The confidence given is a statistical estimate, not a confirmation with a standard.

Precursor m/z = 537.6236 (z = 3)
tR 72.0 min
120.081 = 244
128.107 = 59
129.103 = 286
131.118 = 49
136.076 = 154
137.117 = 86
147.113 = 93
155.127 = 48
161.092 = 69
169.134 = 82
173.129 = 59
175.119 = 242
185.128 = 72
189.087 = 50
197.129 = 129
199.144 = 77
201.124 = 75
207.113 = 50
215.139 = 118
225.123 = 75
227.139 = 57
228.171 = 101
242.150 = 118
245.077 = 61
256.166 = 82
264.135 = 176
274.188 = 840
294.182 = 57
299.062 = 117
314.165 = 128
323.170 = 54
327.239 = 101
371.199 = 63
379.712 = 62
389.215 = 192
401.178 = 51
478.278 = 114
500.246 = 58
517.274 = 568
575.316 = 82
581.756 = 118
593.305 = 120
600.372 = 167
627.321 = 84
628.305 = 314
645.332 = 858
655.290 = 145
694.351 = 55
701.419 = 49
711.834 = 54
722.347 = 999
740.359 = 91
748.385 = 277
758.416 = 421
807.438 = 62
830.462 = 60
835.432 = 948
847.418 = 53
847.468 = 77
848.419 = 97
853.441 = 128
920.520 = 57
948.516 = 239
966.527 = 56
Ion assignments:
- y(1), 175.119
- y(2), 274.188
- y(3), 389.215
- y(4), 517.274
- y(5), 645.332
- y(5)(2+), 323.170
- y(6), 758.416
- y(6)(2+), 379.712
- b(6), 740.359
- b(7), 853.441
- b(8), 966.527
- y(4)-NH3, 500.246
- y(5)-H2O, 627.321
- y(5)-NH3, 628.305
- y(5)-H2O(2+), 314.165
- b(4)-H2O, 478.278
- b(5)-H2O, 593.305
- b(6)-H2O, 722.347
- b(7)-H2O, 835.432
- b(8)-H2O, 948.516
- internal LQ, 242.150
- internal DE, 245.077
- internal RDE, 401.178
Potential peptides:
  EPLRDEILQQDVR (prob. 0.99)
Chemical formula: C68H115N21O24; Calculated mass: 1609.8424 Da; Precursor mass error: +4.1 ppm; Bonds covered: 7 of 12; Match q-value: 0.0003; Source protein: RE73310p (CG30493;CG30496;l(2)08492, Q7JRC9); Precursor neutral mass: 1609.849 Da

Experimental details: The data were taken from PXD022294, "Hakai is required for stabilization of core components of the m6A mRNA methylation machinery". The sample comes from Drosophila melanogaster. Recorded for this sample: strain: S2R+; material: cells; silac mix: Hakai knockdown (heavy) vs lacZ control knockdown (light), forward. Peptides were generated by digestion with trypsin. The peptide ions were fragmented by HCD; the mass spectrometer was Q Exactive Plus.